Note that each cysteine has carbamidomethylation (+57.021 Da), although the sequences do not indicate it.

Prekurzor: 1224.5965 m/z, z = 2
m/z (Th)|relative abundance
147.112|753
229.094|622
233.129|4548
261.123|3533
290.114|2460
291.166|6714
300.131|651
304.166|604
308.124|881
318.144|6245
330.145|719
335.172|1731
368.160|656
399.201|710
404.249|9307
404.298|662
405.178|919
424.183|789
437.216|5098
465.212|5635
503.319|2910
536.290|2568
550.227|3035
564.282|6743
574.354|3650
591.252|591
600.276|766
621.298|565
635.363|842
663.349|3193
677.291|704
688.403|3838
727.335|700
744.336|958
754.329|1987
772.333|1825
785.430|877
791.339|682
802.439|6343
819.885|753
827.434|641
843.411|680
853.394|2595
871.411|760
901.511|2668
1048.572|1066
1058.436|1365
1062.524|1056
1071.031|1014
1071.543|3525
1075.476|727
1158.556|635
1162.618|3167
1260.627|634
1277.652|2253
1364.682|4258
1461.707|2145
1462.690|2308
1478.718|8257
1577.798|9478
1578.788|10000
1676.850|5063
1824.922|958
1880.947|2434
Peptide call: GSYPYGFVVNSDNFVNNAVLGSK (confidence 99%)
Modified residues: none; Molecular formula: C111H162N28O35; Precursor error: +1.1 ppm; Intensity explained: 83%; Bond coverage: 18 of 22; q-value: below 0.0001; Source protein: DUF1585 domain-containing protein (Bd2532, Q6MK78); Protein positions: 506-528; Species: Bdellovibrio bacteriovorus; Measured neutral mass: 2447.178 Da
Peaks accounted for: y1 (147.112); internal NN (229.094); internal YP-CO (233.129); internal YP (261.123); b3-H2O (290.114); y3 (291.166); internal NNA (300.131); internal GFV (304.166); b3 (308.124); internal PYG (318.144); internal YGF (368.160); internal VNNA (399.201); y4 (404.249); b4 (405.178); internal YPY (424.183); internal PYGF (465.212); y5 (503.319); b5-H2O (550.227); internal PYGFV (564.282); y6 (574.354); internal PYGFVV (663.349); y7 (688.403); a7 (744.336); b7-H2O (754.329); b7 (772.333); y8 (802.439); b8-H2O (853.394); b8 (871.411); y9 (901.511); y10 (1048.572); y20-NH3^2 (1062.524); y20^2 (1071.031); y11 (1162.618); y12-NH3 (1260.627); y12 (1277.652); y13 (1364.682); y14-NH3 (1461.707); y14 (1478.718); y15 (1577.798); y15 13C (1578.788); y16 (1676.850); y18 (1880.947)

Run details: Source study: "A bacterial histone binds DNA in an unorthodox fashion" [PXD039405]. Experimental condition: organism: Bdellovibrio bacteriovorus; material: cells; extract: whole cell extract; method: Q Exactive, HCD, 120 min gradient. The peptides result from digestion with trypsin. How were the ions fragmented? By HCD.